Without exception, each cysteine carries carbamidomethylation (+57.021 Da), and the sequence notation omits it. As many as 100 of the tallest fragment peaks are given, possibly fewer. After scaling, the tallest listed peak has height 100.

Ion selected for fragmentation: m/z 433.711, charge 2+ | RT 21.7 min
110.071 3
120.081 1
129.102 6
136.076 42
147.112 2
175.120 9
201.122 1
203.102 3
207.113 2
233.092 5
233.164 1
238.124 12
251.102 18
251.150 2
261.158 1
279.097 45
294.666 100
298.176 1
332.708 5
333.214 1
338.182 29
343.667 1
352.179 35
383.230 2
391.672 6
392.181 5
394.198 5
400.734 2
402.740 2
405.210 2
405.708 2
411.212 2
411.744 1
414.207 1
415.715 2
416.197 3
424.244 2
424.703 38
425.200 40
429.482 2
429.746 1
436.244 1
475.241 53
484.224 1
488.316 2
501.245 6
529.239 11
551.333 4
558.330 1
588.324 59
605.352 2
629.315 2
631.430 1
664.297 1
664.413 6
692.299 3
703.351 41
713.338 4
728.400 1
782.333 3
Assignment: YDLHYR (strong)
Modified residues: none; Formula: C40H55N11O11; Monoisotopic mass: 865.4083 Da; Precursor neutral mass: 865.407 Da; Order not shown by the fragments: none
Marked peaks: y1 175.120, y2 338.182, y3 475.241, y4 588.324, y4 2+ 294.666, y5 703.351, y5 2+ 352.179, b2 279.097, b3 392.181, b4 529.239, b5 692.299, y5-NH3 2+ 343.667, a2 251.102, a4 501.245, precursor-H2O 2+ 424.703, precursor-NH3 2+ 425.200, int LH 251.150, imm. H 110.071, imm. Y 136.076

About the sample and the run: Conditions of this sample: run type: standard. The spectra were recorded with HCD fragmentation. Material: synthetic peptides.